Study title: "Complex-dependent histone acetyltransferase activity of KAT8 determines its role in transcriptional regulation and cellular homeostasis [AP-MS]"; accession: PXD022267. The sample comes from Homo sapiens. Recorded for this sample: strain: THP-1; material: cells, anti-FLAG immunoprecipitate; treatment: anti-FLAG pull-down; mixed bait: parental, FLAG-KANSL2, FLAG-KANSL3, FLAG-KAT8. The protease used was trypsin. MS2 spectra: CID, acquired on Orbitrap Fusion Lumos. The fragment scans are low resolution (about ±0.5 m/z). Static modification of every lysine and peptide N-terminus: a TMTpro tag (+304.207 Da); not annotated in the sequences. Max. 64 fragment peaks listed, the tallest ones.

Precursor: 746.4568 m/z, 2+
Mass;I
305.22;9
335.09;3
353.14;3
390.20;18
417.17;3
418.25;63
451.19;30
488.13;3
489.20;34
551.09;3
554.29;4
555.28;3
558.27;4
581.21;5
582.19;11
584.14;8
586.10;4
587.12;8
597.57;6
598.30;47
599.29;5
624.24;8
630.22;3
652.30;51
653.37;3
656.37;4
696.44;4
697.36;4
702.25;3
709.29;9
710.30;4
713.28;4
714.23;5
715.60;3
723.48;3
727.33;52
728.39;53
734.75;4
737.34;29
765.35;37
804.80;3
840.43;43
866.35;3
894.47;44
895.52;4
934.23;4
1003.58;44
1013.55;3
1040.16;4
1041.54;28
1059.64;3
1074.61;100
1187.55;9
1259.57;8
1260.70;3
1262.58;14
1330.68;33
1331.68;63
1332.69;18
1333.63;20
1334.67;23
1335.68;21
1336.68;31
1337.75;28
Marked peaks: 451.19 [y1], 598.30 [y2], 727.33 [y3], 840.43 [y4], 1003.58 [y5], 1074.61 [y6], 418.25 [b1], 489.20 [b2], 652.30 [b3], 765.35 [b4], 894.47 [b5], 1041.54 [b6], 581.21 [y2-NH3], 709.29 [y3-H2O], 390.20 [a1], 624.24 [a3], 1013.55 [a6], 737.34 [parent-H2O^2+], 599.29 [y2 isotope], 653.37 [b3 isotope], 895.52 [b5 isotope]
ID: IAYIEFK
Certainty: 99%
Runners-up: nothing close
Monoisotopic mass: 1490.8994 Da
Precursor error: -0.2 ppm
Intensity explained: 59%
Bonds covered: 6 of 6
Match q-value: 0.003
Precursor neutral mass: 1490.899 Da
Peptide ends: one end was not made by the enzyme
Order not fixed by the main ion series: none